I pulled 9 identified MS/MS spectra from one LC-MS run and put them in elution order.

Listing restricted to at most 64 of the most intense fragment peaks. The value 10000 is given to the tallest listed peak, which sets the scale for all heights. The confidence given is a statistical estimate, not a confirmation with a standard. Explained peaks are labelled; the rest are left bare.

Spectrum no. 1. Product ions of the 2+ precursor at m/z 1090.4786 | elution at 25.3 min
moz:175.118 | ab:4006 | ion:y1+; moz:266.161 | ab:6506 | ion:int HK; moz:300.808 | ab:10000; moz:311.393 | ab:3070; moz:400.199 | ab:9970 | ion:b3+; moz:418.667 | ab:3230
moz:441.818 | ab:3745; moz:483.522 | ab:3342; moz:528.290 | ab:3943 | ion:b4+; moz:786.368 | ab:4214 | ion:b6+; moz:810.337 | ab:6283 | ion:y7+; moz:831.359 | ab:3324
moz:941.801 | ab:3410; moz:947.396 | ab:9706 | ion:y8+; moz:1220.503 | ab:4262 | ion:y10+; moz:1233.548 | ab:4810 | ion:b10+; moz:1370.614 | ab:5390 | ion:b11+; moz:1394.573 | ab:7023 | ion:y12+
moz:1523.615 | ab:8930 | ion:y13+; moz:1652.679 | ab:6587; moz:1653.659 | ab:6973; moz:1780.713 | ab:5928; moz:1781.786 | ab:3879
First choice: VYHKEESSC(+57.02)IHSSC(+57.02)TAER
P(correct): 0.90
Share of listed intensity explained: 58%

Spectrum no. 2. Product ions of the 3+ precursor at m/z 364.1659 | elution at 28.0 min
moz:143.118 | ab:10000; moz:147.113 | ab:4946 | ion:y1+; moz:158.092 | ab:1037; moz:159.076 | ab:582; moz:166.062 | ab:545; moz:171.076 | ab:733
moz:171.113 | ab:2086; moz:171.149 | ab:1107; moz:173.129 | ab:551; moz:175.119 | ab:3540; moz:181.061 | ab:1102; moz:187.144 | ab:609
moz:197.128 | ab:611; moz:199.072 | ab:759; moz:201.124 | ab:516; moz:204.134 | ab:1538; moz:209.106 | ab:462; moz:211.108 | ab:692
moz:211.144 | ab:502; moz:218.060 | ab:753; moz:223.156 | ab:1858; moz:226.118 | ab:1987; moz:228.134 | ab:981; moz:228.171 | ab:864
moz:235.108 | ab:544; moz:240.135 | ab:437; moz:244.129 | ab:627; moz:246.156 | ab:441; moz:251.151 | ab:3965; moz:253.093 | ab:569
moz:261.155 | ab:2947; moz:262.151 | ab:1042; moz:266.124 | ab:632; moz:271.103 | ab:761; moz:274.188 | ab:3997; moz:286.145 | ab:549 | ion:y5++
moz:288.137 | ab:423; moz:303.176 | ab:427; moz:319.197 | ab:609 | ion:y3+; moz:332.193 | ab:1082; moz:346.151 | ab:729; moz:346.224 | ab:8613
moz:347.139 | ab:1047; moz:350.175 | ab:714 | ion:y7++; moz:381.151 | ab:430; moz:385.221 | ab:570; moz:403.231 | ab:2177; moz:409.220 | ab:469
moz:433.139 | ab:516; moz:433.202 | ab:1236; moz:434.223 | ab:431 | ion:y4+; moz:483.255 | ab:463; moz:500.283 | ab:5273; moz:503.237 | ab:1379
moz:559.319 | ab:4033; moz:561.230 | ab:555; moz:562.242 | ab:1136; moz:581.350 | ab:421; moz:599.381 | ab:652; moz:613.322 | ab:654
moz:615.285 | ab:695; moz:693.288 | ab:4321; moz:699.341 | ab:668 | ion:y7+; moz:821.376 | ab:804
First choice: EDFGAHDATK
P(correct): 0.90
Share of listed intensity explained: 8%
Apparently also in the isolation window: AVVKMEGDNK/3 at m/z 364.19, with b2+ 171.11, y2+ 261.16, y4+ 433.20, y5+ 562.24, y6+ 693.29, y7+ 821.38

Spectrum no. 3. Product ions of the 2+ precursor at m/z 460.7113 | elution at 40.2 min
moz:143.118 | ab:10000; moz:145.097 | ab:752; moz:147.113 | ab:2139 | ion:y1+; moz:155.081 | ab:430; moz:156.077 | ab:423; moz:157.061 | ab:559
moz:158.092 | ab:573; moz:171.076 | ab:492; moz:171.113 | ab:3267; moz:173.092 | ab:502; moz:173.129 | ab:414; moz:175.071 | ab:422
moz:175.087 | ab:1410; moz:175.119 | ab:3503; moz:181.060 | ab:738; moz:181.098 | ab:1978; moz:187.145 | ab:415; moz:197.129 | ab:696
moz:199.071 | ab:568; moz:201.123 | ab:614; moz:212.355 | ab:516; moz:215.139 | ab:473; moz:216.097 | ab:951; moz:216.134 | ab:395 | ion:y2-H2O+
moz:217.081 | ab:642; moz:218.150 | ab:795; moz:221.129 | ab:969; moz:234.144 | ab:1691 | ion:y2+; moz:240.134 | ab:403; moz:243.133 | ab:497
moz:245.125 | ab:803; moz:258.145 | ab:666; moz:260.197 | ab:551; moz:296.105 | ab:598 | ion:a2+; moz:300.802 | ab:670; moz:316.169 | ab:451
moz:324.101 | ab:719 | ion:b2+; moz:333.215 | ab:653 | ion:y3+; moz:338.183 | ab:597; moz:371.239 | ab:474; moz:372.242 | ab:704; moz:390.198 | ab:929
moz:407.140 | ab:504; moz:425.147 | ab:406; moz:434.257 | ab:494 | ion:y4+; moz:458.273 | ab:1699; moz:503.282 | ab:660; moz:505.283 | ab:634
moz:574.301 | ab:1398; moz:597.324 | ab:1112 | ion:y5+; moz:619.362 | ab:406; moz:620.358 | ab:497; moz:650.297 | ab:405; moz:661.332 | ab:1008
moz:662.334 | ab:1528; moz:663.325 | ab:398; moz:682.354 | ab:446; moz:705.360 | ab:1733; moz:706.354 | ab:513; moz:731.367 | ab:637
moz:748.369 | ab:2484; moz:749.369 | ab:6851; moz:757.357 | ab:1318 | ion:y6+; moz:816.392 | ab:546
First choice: YC(+57.02)YTVSK
P(correct): 0.90
Share of listed intensity explained: 13%

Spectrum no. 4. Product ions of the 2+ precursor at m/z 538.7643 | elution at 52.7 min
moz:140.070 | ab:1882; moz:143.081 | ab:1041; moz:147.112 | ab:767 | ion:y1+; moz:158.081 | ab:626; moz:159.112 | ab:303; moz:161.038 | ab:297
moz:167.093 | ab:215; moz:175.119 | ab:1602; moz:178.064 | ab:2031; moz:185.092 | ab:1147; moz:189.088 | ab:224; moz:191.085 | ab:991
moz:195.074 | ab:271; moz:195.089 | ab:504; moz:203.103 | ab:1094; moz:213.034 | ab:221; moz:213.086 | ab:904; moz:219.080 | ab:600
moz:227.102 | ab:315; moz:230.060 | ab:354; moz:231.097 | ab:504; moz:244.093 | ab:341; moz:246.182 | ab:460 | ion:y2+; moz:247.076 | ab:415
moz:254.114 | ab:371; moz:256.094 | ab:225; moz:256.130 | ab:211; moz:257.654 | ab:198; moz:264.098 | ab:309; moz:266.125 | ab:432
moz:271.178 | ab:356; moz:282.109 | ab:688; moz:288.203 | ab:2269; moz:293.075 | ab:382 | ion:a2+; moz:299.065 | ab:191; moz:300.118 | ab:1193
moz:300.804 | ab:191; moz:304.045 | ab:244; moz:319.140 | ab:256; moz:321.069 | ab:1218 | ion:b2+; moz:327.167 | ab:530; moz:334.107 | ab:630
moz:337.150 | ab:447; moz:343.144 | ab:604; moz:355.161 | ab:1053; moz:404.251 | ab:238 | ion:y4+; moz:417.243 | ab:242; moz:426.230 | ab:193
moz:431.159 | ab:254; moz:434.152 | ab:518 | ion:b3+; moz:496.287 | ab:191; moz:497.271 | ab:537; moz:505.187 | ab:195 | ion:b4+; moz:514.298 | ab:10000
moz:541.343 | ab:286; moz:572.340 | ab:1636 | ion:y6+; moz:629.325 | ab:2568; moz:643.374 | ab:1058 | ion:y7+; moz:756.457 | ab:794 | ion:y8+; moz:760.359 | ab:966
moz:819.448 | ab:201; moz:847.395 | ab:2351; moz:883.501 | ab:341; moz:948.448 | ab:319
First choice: C(+57.02)C(+57.02)LAPASAVK
P(correct): 0.90
Share of listed intensity explained: 14%; Species: Rattus norvegicus
Apparently also in the isolation window: ETSMDPELR/2 at m/z 539.25, with y1+ 175.12, b2+ 231.10, y2+ 288.20, y3+ 417.24, y4+ 514.30, y5+ 629.33, y7+ 847.40, y8+ 948.45

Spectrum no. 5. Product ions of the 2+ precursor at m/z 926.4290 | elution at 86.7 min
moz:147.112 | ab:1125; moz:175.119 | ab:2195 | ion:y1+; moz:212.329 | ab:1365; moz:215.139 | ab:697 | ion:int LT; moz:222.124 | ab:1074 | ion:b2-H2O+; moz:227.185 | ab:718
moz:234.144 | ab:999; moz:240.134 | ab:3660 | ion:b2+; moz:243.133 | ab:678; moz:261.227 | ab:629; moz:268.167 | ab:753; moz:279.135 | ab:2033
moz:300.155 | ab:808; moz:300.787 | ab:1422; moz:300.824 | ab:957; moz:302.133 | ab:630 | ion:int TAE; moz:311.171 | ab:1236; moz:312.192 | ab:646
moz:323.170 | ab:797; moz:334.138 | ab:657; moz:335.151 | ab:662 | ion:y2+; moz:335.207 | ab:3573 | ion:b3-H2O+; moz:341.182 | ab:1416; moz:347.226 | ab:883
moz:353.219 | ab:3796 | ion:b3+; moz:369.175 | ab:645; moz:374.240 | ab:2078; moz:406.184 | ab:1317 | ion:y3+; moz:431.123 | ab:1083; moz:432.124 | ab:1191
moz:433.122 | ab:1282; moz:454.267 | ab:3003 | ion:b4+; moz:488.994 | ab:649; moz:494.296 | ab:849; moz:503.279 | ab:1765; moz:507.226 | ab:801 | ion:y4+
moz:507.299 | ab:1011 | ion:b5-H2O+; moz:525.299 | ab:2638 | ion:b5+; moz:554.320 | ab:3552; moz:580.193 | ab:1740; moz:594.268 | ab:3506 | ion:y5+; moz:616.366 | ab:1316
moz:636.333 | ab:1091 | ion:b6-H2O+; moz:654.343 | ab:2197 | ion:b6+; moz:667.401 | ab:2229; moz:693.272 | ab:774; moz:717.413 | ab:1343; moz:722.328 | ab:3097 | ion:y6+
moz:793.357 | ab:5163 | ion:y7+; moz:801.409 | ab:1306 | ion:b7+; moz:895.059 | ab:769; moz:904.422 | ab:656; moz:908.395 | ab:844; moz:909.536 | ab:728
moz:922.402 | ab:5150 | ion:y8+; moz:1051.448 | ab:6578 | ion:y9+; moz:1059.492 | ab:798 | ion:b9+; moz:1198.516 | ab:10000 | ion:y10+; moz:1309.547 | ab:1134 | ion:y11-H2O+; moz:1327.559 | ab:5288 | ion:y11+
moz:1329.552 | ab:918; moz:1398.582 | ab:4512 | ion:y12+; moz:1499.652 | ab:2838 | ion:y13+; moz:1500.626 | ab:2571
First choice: (-17.03)-QKLTAEFEEAQSTAC(+57.02)R
P(correct): 0.99
Share of listed intensity explained: 64%; Species: Rattus norvegicus

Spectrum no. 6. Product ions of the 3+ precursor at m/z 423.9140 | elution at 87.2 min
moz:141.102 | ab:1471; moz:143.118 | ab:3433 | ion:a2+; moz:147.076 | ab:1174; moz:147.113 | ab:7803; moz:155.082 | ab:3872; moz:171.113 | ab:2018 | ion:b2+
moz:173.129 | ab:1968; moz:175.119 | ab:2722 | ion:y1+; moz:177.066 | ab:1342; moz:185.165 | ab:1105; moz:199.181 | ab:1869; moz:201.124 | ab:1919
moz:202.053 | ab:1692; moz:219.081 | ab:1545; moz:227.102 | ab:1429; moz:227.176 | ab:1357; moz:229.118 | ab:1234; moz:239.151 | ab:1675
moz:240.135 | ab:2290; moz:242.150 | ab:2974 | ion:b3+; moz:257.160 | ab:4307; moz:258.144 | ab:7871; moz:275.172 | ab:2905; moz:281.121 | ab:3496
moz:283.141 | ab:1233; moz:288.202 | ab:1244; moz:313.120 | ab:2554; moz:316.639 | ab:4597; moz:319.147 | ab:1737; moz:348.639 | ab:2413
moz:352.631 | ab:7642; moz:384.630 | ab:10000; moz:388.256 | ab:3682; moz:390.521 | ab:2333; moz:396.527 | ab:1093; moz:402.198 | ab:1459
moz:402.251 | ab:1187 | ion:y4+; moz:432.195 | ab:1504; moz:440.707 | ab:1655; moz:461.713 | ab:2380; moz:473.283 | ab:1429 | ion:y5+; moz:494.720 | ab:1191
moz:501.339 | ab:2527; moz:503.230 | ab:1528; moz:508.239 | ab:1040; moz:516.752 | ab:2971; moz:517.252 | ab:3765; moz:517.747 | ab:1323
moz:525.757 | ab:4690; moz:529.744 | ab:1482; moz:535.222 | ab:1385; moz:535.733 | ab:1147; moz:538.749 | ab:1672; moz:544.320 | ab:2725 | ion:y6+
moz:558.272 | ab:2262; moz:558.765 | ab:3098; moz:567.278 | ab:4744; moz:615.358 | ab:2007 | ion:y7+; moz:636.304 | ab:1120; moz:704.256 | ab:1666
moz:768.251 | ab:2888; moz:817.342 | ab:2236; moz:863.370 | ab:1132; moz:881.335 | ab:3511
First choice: VAAVSNIAAAAVGR
P(correct): 0.90
Share of listed intensity explained: 11%; Species: Rattus norvegicus

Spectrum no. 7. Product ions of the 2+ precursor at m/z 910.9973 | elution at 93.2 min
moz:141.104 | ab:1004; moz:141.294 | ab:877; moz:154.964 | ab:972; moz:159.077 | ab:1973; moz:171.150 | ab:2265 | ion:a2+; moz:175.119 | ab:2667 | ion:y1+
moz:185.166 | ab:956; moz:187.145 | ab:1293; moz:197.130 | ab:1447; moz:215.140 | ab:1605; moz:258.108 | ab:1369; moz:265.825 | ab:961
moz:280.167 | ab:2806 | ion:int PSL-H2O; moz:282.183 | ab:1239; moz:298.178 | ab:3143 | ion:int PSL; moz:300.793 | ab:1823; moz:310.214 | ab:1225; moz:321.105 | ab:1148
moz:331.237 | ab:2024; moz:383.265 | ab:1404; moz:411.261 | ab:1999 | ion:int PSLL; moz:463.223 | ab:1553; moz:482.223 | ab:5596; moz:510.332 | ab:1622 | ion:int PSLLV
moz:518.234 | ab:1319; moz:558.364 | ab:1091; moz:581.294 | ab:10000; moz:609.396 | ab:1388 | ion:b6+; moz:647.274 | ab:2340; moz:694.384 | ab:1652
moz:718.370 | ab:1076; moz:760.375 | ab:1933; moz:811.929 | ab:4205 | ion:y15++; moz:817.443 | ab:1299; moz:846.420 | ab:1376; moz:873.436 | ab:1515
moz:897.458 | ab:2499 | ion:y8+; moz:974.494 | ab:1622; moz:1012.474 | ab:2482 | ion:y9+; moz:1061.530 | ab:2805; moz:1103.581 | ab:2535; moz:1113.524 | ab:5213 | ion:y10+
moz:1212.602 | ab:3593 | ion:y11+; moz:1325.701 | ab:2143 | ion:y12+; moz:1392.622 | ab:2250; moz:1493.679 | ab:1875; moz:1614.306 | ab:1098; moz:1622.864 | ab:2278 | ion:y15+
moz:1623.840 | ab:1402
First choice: VVPSLLVTDHVENSGVR
P(correct): 0.90
Share of listed intensity explained: 37%

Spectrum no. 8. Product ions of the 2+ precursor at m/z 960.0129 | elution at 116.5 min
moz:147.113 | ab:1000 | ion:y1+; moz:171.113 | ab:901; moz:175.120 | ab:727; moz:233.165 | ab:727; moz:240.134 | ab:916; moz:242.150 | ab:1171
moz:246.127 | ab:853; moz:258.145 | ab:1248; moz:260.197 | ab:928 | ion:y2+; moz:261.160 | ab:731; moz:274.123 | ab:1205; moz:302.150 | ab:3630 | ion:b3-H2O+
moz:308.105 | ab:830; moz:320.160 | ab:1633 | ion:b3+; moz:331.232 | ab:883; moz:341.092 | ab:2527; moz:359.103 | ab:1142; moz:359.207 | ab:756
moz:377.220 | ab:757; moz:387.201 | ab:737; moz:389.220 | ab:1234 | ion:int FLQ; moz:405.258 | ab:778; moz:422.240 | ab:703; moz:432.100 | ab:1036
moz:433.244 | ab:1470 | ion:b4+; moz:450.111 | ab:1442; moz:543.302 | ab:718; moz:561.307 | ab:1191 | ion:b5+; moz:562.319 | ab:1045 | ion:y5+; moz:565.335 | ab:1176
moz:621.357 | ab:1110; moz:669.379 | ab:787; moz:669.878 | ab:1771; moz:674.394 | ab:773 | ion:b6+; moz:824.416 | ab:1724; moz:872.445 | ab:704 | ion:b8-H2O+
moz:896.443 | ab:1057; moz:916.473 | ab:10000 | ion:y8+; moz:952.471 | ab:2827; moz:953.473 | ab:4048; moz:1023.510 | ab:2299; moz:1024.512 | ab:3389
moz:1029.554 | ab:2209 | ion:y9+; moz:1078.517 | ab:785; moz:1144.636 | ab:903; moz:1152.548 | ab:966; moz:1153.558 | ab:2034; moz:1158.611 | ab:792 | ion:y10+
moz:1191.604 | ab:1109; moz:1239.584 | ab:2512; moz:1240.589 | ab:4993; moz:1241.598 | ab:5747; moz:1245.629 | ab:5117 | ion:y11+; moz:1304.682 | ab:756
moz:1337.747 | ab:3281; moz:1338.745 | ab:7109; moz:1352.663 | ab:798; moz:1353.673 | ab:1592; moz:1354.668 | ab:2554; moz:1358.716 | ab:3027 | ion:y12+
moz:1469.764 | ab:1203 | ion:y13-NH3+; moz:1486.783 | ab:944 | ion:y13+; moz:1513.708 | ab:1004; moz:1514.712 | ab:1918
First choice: ATFLQISEIPQENSTIK
P(correct): 0.99
Share of listed intensity explained: 32%; Species: Rattus norvegicus
Apparently also in the isolation window: LGSFC(+57.02)LSEAGAGSDSFALK/2 at m/z 958.96, with b2+ 171.11, b3+ 258.15, y3+ 331.23, y5+ 565.34, y8+ 824.42, y10+ 952.47, y11+ 1023.51, y12+ 1152.55, y13+ 1239.58, y14+ 1352.66

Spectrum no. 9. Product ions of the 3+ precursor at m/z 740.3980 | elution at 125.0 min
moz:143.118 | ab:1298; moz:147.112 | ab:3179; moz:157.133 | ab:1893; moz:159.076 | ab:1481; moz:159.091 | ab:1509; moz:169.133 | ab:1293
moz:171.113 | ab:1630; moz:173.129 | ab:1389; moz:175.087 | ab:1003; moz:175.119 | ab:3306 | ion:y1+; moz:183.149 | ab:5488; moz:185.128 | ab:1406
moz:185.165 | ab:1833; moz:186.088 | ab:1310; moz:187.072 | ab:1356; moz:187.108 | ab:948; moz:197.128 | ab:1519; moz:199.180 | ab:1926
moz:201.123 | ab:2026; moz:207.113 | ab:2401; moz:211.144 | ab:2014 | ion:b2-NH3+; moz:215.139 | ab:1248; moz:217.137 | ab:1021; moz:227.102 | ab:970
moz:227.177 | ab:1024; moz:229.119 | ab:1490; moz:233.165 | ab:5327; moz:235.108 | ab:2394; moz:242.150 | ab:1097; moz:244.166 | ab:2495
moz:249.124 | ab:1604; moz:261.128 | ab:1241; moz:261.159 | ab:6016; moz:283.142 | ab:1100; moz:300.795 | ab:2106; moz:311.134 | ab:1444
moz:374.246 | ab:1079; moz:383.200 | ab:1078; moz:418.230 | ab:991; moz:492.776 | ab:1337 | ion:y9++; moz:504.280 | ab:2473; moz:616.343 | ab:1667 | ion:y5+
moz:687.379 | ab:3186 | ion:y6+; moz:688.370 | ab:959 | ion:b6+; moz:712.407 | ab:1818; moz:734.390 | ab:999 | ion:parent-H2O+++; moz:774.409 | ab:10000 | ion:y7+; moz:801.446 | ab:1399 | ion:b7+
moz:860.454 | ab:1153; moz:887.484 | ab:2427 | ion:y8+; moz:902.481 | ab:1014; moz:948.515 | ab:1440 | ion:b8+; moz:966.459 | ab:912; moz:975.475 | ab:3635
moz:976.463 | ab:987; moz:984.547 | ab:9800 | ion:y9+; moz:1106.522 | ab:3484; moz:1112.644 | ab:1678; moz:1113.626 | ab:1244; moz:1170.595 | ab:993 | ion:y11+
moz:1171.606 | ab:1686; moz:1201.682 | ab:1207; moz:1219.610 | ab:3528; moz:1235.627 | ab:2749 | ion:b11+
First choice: KVALEM(+15.99)LFTGEPISAQEALR
P(correct): 0.99
Share of listed intensity explained: 31%
Apparently also in the isolation window: IFLMDLNEPYPK/2 at m/z 740.38, with y1+ 147.11, y2+ 244.17, b2+ 261.16, b3+ 374.25, y4+ 504.28, y7+ 860.45, y8+ 975.48, y9+ 1106.52

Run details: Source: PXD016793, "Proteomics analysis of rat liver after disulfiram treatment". Taxon: Rattus norvegicus. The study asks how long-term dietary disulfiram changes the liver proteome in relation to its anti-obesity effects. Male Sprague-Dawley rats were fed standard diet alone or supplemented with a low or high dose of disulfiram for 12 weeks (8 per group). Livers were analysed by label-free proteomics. Conditions of this sample: strain: Sprague-Dawley; material: liver; treatment: disulfiram; dose: 100 mg/kg body weight; medium: standard diet; time: 12 weeks. Cleaved with trypsin. Mass spectrometer: Q Exactive. Fragmentation method: HCD.